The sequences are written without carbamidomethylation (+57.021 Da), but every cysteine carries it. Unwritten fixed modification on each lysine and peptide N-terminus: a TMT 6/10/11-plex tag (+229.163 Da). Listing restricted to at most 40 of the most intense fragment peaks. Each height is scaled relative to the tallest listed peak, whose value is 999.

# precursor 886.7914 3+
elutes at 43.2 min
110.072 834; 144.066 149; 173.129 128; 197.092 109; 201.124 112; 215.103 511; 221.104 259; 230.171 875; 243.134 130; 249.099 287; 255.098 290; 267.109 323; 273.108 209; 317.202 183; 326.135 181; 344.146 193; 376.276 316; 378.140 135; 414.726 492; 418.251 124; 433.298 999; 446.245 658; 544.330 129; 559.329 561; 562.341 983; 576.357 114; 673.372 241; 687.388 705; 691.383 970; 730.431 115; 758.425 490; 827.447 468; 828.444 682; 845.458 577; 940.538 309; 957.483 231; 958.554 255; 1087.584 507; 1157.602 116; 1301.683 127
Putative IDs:
#1 SELQASLEE[Methyl]AEASLEHEEGK (75%)
#2 SELQASLEEAE[Methyl]ASLEHEEGK (10%)
Observed mass: 2657.352 Da
Peak identities, assuming the first: 433.298 y2+ | 562.341 y3+ | 691.383 y4+ | 230.171 intact tag | 110.072 imm(H) | 687.388 b4+ | 828.444 y5+ | 446.245 b2+ | 845.458 b6+ | 559.329 b3+ | 215.103 internal E[Methyl]A | 1087.584 b8+ | 414.726 y5++ | 758.425 b5+ | 827.447 b6-H2O+ | 267.109 internal EH | 376.276 y1+ | 940.538 b7-H2O+ | 255.098 internal EE[Methyl]-H2O | 249.099 internal EH-H2O | 673.372 y4-H2O+ | 957.483 y6+ | 273.108 internal EE[Methyl] | 344.146 internal EE[Methyl]A | 317.202 b1+ | 326.135 internal EE[Methyl]A-H2O | 243.134 internal EL | 544.330 y3-H2O+ | 173.129 internal SL-CO | 1301.683 b10+ | 418.251 a2+ | 1157.602 y8+ | 730.431 a5+ | 201.124 internal SL | 197.092 internal E[Methyl]A-H2O

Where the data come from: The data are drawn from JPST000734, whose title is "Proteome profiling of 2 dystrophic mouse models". This one is from Mus musculus. Sample details: strain: C57BL/6 background; material: tibialis anterior muscle; health: mixed: healthy and Duchenne muscular dystrophy models; time: 80 weeks of age; multiplexed genotypes: wild type, mdx, mdx52 (3 mice each); fraction: IEF fraction 28. The digestion used trypsin. Instrument = Q Exactive; fragmentation = HCD.